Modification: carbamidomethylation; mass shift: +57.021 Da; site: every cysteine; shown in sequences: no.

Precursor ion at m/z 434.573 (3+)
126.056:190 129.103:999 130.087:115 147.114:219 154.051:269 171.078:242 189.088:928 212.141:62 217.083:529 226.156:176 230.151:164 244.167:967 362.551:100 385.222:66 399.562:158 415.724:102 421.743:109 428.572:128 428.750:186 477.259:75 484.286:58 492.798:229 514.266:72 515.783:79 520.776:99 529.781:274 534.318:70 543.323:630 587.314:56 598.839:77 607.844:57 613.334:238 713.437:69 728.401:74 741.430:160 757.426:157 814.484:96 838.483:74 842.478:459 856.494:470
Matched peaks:
- y1, 147.11
- y2, 244.17
- y6, 757.43
- y7, 856.49
- y7(2+), 428.75
- y8(2+), 492.80
- y9(2+), 543.32
- y9(3+), 362.55
- y10(2+), 607.84
- b2, 217.08
- b7(2+), 415.72
- b9(2+), 529.78
- y1-H2O, 129.10
- y1-NH3, 130.09
- y2-H2O, 226.16
- y7-H2O, 838.48
- y8-NH3(2+), 484.29
- y9-H2O(2+), 534.32
- y10-H2O(2+), 598.84
- b9-H2O(2+), 520.78
- a2, 189.09
- prec-H2O(3+), 428.57
- internal-TK-H2O, 212.14
- internal-TK, 230.15
- internal-VER, 385.22
- internal-ERVE, 514.27
Possible identities:
- SETKVERVEPK (0.99)
Mods: none; Theoretical neutral mass: 1300.6987 Da; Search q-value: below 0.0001; Protein match: Uncharacterized protein LOC113496134 (LOC113496134, A0A7E5VRY9); Residues: 794-804; Neutral mass: 1300.697 Da; Residues the ladder does not order: E6-R7, V8-E9

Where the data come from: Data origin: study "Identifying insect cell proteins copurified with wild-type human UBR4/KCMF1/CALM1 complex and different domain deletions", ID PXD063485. The biological material was derived from Trichoplusia ni. For digestion, trypsin was used. How were the spectra acquired? On Orbitrap Exploris 480, using HCD.